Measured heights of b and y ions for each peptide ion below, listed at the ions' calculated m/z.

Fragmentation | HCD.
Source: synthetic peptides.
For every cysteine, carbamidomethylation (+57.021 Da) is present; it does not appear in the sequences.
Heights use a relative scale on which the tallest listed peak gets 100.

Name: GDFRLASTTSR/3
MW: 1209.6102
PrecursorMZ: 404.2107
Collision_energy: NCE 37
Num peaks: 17
173.06 42 b2
175.12 79 y1
182.10 1 y3^2
238.62 7 b4^2
262.15 64 y2
320.12 3 b3
363.20 100 y3
446.25 16 y8^2
464.25 54 y4
476.23 79 b4
519.79 41 y9^2
551.28 73 y5
589.31 16 b5
622.32 20 y6
660.35 12 b6
735.40 15 y7
747.38 3 b7

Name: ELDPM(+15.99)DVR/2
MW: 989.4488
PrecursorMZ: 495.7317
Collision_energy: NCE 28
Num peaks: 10
175.12 7 y1
243.13 5 b2
274.19 26 y2
317.15 100 y5^2
358.16 2 b3
374.67 16 y6^2
389.21 10 y3
536.25 7 y4
633.30 60 y5
748.33 25 y6

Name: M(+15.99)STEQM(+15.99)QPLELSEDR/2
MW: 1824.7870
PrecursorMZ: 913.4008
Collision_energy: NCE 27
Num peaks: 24
175.12 10 y1
235.07 16 b2
290.15 10 y2
336.12 5 b3
419.19 9 y3
465.16 7 b4
506.22 39 y4
593.22 9 b5
619.30 33 y5
681.32 3 y11^2
740.26 7 b6
748.35 23 y6
796.37 4 y13^2
861.43 5 y7
868.32 15 b7
958.48 100 y8
1078.45 3 b9
1086.54 24 y9
1207.50 4 b10
1233.58 18 y10
1320.58 3 b11
1361.64 12 y11
1490.68 7 y12
1591.73 3 y13

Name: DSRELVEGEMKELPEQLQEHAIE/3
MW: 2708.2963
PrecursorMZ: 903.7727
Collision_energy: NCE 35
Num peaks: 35
148.06 10 y1
203.07 3 b2
261.14 9 y2
301.15 2 b5^2
359.17 6 b3
415.21 2 b7^2
469.24 29 y4
484.25 2 y8^2
488.21 7 b4
508.24 8 b9^2
597.29 13 y10^2
598.28 8 y5
601.29 20 b5
637.81 6 b11^2
700.36 40 b6
702.33 100 b12^2
726.34 10 y6
758.87 47 b13^2
807.40 3 b14^2
829.41 42 b7
839.43 13 y7
871.92 8 b15^2
886.43 24 b8
935.95 15 b16^2
967.48 6 y8
992.49 7 b17^2
1015.47 91 b9
1056.52 7 b18^2
1096.53 5 y9
1121.04 18 b19^2
1146.51 66 b10
1193.58 44 y10
1274.60 9 b11
1306.66 6 y11
1403.65 9 b12

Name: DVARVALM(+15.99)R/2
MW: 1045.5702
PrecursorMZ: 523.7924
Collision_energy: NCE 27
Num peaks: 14
175.12 24 y1
215.10 12 b2
286.14 2 b3
363.22 2 b7^2
416.74 6 y7^2
435.24 4 y3
436.74 2 b8^2
442.24 5 b4
466.28 100 y8^2
506.28 8 y4
605.34 11 y5
612.35 7 b6
725.43 16 b7
872.47 16 b8

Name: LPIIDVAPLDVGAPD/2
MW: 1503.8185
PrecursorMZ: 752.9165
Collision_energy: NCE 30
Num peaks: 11
211.14 3 b2
231.10 100 y2
302.13 2 y3
324.23 3 b3
552.34 2 b5
651.41 5 b6
722.44 12 b7
932.58 1 b9
1047.61 9 b10
1203.70 1 b12
1274.74 2 b13

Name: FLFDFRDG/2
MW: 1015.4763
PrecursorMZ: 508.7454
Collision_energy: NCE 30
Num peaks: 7
261.16 29 b2
347.17 2 y3
378.67 3 y6^2
494.24 55 y4
609.26 26 y5
756.33 100 y6
869.42 14 y7

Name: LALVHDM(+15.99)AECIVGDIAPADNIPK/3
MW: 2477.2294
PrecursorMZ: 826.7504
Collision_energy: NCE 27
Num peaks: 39
147.11 1 y1
185.13 5 b2
244.17 19 y2
298.21 2 b3
357.25 1 y3
377.71 17 y7^2
397.28 2 b4
413.23 4 y8^2
434.22 1 b8^2
471.29 7 y4
498.74 8 b9^2
534.34 2 b5
578.76 62 b10^2
586.32 2 y5
605.33 2 y12^2
635.30 30 b11^2
657.36 4 y6
684.84 19 b12^2
713.35 3 b13^2
754.41 100 y7
770.86 36 b14^2
796.40 4 b7
825.45 73 y8
862.92 2 b16^2
867.44 12 b8
938.53 14 y9
996.48 21 b9
1053.56 16 y10
1110.58 60 y11
1118.04 3 b21^2
1156.51 36 b10
1209.65 21 y12
1269.60 28 b11
1322.73 2 y13
1368.67 7 b12
1425.69 2 b13
1540.71 10 b14
1653.80 2 b15
1724.83 4 b16